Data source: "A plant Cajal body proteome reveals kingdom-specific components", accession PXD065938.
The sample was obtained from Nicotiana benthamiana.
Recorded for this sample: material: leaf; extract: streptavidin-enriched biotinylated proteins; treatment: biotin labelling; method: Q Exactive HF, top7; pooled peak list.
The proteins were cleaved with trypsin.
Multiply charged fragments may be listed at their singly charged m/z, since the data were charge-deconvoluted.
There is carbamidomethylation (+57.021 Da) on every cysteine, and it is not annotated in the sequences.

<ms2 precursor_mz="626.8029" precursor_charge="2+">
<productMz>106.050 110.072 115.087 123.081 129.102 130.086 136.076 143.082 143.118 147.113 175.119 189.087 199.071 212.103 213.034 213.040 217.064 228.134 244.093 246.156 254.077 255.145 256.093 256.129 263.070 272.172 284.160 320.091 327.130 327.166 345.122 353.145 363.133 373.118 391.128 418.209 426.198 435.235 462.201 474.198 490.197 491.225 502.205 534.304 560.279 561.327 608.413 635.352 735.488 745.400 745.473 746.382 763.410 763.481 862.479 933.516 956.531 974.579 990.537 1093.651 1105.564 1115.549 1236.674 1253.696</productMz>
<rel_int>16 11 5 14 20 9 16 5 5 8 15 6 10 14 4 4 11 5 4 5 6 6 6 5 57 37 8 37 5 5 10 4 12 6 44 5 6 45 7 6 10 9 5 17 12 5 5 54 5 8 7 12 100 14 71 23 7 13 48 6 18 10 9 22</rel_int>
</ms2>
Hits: {"M[Oxidation]DGAVQTVYPR": "99%"}
Modifications: oxidation on M1
Chemical formula: C53H85N15O18S
Mass error: -0.4 ppm
Bond coverage: 10 of 10
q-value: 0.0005
Stretches of unproven order: none
Peak labels: immonium Y (136.076) | y1 (175.119) | b2-CH4SO (199.071) | internal VQ (228.134) | internal DGA (244.093) | y2-NH3 (255.145) | b3-CH4SO (256.093) | b2 (263.070) | y2 (272.172) | b3 (320.091) | b4-CH4SO (327.130) | a4 (363.133) | b4-H2O (373.118) | b4 (391.128) | y3-NH3 (418.209) | b5-CH4SO (426.198) | y3 (435.235) | a5 (462.201) | b5 (490.197) | y4 (534.304) | y5 (635.352) | y6-H2O (745.400) | y6-NH3 (746.382) | y6 (763.410) | y7 (862.479) | y8 (933.516) | y9 (990.537) | y10 (1105.564)